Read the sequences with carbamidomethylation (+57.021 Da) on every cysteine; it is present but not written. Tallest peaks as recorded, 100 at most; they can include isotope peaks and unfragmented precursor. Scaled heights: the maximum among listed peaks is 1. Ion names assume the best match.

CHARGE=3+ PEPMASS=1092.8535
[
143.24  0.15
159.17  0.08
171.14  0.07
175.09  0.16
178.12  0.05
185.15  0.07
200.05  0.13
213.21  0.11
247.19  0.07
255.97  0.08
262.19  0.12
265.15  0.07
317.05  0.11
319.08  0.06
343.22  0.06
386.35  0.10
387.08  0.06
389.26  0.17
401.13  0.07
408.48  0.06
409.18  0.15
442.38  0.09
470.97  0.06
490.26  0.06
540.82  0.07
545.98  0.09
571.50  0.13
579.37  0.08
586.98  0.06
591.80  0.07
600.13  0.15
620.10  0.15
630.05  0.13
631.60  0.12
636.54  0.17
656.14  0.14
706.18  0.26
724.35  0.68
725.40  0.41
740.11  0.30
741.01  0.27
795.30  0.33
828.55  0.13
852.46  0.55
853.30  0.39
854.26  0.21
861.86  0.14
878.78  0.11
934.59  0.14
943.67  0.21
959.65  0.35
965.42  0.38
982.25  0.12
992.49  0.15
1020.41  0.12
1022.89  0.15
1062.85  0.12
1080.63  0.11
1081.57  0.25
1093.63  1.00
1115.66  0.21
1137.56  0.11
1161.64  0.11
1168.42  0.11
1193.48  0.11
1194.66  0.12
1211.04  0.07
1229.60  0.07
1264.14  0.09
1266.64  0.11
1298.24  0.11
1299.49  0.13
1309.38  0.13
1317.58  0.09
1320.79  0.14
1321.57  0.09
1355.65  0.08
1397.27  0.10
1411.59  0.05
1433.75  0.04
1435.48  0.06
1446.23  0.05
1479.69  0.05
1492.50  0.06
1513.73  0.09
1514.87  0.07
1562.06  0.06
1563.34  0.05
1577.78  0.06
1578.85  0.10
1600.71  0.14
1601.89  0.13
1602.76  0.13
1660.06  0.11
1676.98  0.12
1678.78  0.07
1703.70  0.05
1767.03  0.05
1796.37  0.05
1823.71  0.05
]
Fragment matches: 724.35 y6, 852.46 y8, 725.40 y6 iso1, 965.42 y9, 795.30 y7, 740.11 b14^2, 1115.66 y20^2, 175.09 y1, 409.18 y3, 1600.71 y14, 934.59 b9, 1601.89 y14 iso1, 1676.98 b16, 1080.63 y10, 1161.64 b11, 1193.48 y11, 1513.73 y13, 442.38 b5, 1514.87 y13 iso1, 540.82 y10^2, 171.14 b2, 1577.78 b15
Peptide: AVASINQHLLNSDDVVSCCLDLGAPSMSFR (0.99)
PTMs: only the fixed ones
Precursor mass error: +0.4 ppm
Share of listed intensity explained: 32%
Protein match: Ryanodine receptor 3 isoform X1 (ryr3, A0A8M3ALN1)
Protein positions: 730-759
Species: Danio rerio
Observed mass: 3275.539 Da

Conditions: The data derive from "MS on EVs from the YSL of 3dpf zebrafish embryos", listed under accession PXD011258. The sample derives from Danio rerio. Experimental condition: material: extracellular vesicles. Digestion was done with trypsin. MS/MS on LTQ Orbitrap, fragmentation by HCD. Low-resolution MS/MS; allow 0.5 m/z on fragment masses.